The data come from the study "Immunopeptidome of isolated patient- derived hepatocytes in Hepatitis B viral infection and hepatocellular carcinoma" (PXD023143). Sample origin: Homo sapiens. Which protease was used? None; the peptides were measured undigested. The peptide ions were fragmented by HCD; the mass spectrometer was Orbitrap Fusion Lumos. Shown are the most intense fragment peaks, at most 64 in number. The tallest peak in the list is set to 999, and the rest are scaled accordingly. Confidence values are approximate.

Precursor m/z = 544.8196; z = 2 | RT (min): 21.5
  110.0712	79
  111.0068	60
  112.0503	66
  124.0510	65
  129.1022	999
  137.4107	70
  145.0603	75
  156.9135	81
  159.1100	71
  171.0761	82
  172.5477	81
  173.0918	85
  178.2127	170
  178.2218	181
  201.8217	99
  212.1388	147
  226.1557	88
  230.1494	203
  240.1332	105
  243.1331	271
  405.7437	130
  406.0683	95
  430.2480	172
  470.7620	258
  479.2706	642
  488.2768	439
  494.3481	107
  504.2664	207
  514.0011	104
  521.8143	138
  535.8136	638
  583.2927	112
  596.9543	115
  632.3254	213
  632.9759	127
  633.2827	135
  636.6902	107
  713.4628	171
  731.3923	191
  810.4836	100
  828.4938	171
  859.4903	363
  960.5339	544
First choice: KTKVQKDEI [99%]
Theoretical neutral mass: 1087.6237 Da
Matched intensity: 53%
Bonds covered: 8 of 8
From protein: Probable helicase senataxin (SETX, Q7Z333)
Position in protein: 779-787
Taxon: Homo sapiens
Order not fixed by the main ion series: none
Labelled peaks: {"y4": 504.2664, "y5": 632.3254, "y6": 731.3923, "y7": 859.4903, "y7²⁺": 430.2480, "y8": 960.5339, "b2": 230.1494, "b6": 713.4628, "b7": 828.4938, "b8²⁺": 479.2706, "y2-H2O": 243.1331, "b2-H2O": 212.1388, "b7-H2O": 810.4836, "b7-H2O²⁺": 405.7437, "b8-NH3²⁺": 470.7620, "precursor-H2O²⁺": 535.8136}